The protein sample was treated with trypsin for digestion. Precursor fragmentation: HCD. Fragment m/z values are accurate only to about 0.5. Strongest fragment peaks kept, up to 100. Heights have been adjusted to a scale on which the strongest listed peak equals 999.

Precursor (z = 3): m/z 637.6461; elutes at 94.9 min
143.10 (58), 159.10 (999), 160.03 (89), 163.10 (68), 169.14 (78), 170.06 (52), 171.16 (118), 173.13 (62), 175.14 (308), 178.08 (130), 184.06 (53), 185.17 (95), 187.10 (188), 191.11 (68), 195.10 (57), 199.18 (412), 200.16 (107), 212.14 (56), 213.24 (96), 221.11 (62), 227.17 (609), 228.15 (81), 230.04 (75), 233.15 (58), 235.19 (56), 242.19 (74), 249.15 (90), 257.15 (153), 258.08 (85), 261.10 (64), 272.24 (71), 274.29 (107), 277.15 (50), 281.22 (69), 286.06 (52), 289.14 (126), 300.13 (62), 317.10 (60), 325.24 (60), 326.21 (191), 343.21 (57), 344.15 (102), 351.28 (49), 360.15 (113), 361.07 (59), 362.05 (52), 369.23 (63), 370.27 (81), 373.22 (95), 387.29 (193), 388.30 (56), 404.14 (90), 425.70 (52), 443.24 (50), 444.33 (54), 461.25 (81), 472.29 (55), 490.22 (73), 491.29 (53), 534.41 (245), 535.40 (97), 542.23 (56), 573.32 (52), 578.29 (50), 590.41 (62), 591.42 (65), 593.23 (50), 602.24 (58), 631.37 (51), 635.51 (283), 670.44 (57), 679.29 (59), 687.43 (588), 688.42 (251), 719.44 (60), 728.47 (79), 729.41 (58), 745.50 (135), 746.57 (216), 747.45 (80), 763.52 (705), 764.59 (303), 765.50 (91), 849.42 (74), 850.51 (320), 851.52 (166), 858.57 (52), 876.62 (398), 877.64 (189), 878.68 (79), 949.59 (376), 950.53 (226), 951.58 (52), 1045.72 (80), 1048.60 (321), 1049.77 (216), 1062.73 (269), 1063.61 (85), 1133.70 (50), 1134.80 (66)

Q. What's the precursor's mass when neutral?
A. Subtract 1.00728 from the m/z and multiply the result by 3: 1909.916 Da.

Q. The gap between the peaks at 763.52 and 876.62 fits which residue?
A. gap=113.10; residue=leucine or isoleucine (L/I); residue mass=113.08

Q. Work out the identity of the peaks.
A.
175.14	y1 +R
274.29	y2 +V
387.29	y3 +L
534.41	y4 +F
635.51	y5 +T
763.52	y6 +Q
876.62	y7 +L
1062.73	y8 +W
1133.70	y9 +A
187.10	b2 +VS
490.22	b5 +MGD
849.42	b8 +C[Carbamidomethyl]QA
257.15	y2-NH3
370.27	y3-NH3
745.50	y6-H2O
746.57	y6-NH3
858.57	y7-H2O
169.14	b2-H2O
472.29	b5-H2O
159.10	W immonium
388.30	y3 iso1
535.40	y4 iso1
747.45	y6-NH3 iso1
764.59	y6 iso1
877.64	y7 iso1
1063.61	y8 iso1

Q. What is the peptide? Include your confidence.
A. VSMGDC[Carbamidomethyl]QAWLQTFLVR
Est. probability: 99%

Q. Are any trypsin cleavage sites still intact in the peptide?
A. None.

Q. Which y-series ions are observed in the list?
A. y1, y2, y3, y4, y5, y6, y7, y8 and y9.

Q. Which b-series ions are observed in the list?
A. b2, b5 and b8.